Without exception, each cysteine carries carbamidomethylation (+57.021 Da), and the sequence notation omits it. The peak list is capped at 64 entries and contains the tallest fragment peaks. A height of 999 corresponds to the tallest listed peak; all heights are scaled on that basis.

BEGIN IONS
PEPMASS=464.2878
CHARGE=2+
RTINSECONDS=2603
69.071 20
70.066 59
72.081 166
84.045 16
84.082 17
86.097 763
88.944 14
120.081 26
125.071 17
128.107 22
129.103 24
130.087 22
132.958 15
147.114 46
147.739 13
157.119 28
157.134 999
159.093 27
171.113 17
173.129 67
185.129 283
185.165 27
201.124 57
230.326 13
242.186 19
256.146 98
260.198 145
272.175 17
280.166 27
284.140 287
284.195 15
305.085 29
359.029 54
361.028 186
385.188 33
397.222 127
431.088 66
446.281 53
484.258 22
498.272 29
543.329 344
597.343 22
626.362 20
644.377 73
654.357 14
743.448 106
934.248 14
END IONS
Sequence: AIVTPWLK
Confidence: very strong, 99%
Mods: none
Elemental formula: C46H74N10O10
Monoisotopic mass: 926.5589 Da
Mass error: +2.3 ppm
Explained intensity: 86%
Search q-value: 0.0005
From protein: Eukaryotic translation initiation factor 3 subunit A (TIF32, A0A8S8ZVP5)
Residues: 171-178
Protein's organism: Sordaria macrospora
Neutral mass: 926.561 Da
Residues the ladder does not order: A1-I2
Assignments: 147.114 [y1] | 260.198 [y2] | 446.281 [y3] | 543.329 [y4] | 644.377 [y5] | 743.448 [y6] | 185.129 [b2] | 284.195 [b3] | 129.103 [y1-H2O] | 130.087 [y1-NH3] | 242.186 [y2-H2O] | 626.362 [y5-H2O] | 157.134 [a2] | 173.129 [int VT-CO] | 201.124 [int VT] | 256.146 [int PW-CO] | 284.140 [int PW] | 385.188 [int TPW] | 397.222 [int PWL] | 484.258 [int VTPW] | 498.272 [int TPWL] | 70.066 [imm P] | 72.081 [imm V] | 84.082 [imm K-NH3] | 86.097 [imm L/I] | 159.093 [imm W]

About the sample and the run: Organism(s): Sordaria macrospora. The study compares the proteomes of wild-type Sordaria macrospora sexual spores (ascospores) and vegetative mycelium to understand spore stress resistance. Three biological replicates per stage were analysed by label-free quantitative LC-MS after gel fractionation of each sample. Conditions of this sample: genotype: wild type; medium: SWG medium. Protein digestion was performed with trypsin. Spectra were acquired by HCD fragmentation; the instrument was Q Exactive HF.